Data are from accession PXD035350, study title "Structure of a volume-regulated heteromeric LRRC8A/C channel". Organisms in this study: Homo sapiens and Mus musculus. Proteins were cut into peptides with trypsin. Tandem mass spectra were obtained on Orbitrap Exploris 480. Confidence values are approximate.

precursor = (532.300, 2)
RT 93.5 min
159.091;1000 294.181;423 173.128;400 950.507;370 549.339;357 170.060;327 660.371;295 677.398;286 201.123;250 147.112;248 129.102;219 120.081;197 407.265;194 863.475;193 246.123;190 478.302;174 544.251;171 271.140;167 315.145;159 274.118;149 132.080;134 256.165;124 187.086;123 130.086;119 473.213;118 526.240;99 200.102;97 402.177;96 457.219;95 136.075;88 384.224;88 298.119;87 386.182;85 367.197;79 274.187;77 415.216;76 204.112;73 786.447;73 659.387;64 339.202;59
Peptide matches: {"ISWQAAIFK": 0.99}
Modified residues: none
Formula: C52H78N12O12
Bonds covered: 8 of 8
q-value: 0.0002
Measured neutral mass: 1062.585 Da
Stretches of unproven order: none
Labelled peaks:
120.081  imm. F
129.102  y1-H2O
130.086  y1-NH3
147.112  y1
159.091  imm. W
173.128  a2
200.102  internal-QA
201.123  b2
246.123  internal-SW-CO
256.165  internal-AAI
271.140  internal-QAA
274.118  internal-SW
294.181  y2
315.145  internal-WQ
339.202  y6++
384.224  internal-QAAI
386.182  internal-WQA
402.177  internal-SWQ
407.265  y3
457.219  internal-WQAA
473.213  internal-SWQA
478.302  y4
549.339  y5
660.371  y6-NH3
677.398  y6
863.475  y7
950.507  y8